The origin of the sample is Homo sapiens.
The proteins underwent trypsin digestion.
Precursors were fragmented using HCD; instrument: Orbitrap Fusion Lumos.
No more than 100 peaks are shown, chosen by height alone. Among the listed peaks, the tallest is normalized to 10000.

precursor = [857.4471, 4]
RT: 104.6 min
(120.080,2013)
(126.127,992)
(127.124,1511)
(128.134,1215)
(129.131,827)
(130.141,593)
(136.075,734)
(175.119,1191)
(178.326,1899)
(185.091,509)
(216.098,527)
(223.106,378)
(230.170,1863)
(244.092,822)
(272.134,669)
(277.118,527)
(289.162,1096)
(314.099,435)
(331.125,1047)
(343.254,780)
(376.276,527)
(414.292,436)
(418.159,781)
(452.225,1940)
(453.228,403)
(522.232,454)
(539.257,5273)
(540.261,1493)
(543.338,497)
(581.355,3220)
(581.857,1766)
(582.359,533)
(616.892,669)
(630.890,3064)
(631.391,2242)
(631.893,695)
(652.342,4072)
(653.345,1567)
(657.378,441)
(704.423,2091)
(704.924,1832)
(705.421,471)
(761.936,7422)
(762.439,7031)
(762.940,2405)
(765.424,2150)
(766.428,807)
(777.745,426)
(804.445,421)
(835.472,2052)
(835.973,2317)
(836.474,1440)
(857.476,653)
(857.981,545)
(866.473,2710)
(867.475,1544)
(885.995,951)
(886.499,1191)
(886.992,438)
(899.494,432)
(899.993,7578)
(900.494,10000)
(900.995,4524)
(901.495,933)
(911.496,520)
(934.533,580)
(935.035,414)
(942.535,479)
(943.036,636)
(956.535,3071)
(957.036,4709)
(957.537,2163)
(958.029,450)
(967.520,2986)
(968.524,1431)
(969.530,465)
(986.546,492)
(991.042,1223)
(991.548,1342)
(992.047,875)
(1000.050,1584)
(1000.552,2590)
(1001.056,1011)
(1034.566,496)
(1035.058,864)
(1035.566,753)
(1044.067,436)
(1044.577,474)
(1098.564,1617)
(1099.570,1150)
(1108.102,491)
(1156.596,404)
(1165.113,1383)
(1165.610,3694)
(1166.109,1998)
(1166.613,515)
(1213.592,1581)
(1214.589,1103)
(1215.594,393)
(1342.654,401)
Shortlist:
* (tmt)-IAENFK(tmt)VFDFELSSQDMTTLLSYNR, 99%
Intensity explained: 91% | Order not fixed by the main ion series: S14-Q15
Fragment matches:
* 175.119 = y1
* 289.162 = y2
* 452.225 = y3
* 539.257 = y4
* 652.342 = y5
* 765.424 = y6
* 866.473 = y7
* 967.520 = y8
* 1098.564 = y9
* 1213.592 = y10
* 343.254 = b1
* 414.292 = b2
* 543.338 = b3
* 657.378 = b4
* 804.445 = b5
* 581.355 = b6^2
* 630.890 = b7^2
* 704.423 = b8^2
* 761.936 = b9^2
* 835.472 = b10^2
* 899.993 = b11^2
* 956.535 = b12^2
* 1000.050 = b13^2
* 1165.113 = b16^2
* 272.134 = y2-17
* 522.232 = y4-17
* 991.042 = b13-18^2
* 1034.566 = b14-18^2
* 1035.058 = b14-17^2
* 1156.596 = b16-17^2
* 216.098 = internal SQ
* 244.092 = internal EN
* 277.118 = internal FE
* 331.125 = internal SQD
* 418.159 = internal SSQD
* 120.080 = Imm-F
* 136.075 = Imm-Y
* 230.170 = intact tag
* 126.127 = tag reporter
* 127.124 = tag reporter
* 128.134 = tag reporter
* 129.131 = tag reporter
* 130.141 = tag reporter
* 453.228 = y3 M+1
* 540.261 = y4 M+1
* 581.857 = b6^2 M+1
* 582.359 = b6^2 M+2
* 631.391 = b7^2 M+1
* 631.893 = b7^2 M+2
* 653.345 = y5 M+1
* 704.924 = b8^2 M+1
* 705.421 = b8^2 M+2
* 762.439 = b9^2 M+1
* 762.940 = b9^2 M+2
* 766.428 = y6 M+1
* 835.973 = b10^2 M+1
* 836.474 = b10^2 M+2
* 867.475 = y7 M+1
* 900.494 = b11^2 M+1
* 900.995 = b11^2 M+2
* 901.495 = b11^2 M+3
* 957.036 = b12^2 M+1
* 957.537 = b12^2 M+2
* 968.524 = y8 M+1
* 969.530 = y8 M+2
* 991.548 = b13-18^2 M+1
* 992.047 = b13-18^2 M+2
* 1000.552 = b13^2 M+1
* 1001.056 = b13^2 M+2
* 1035.566 = b14-17^2 M+1
* 1099.570 = y9 M+1
* 1165.610 = b16^2 M+1
* 1166.109 = b16^2 M+2
* 1166.613 = b16^2 M+3
* 1214.589 = y10 M+1
* 1215.594 = y10 M+2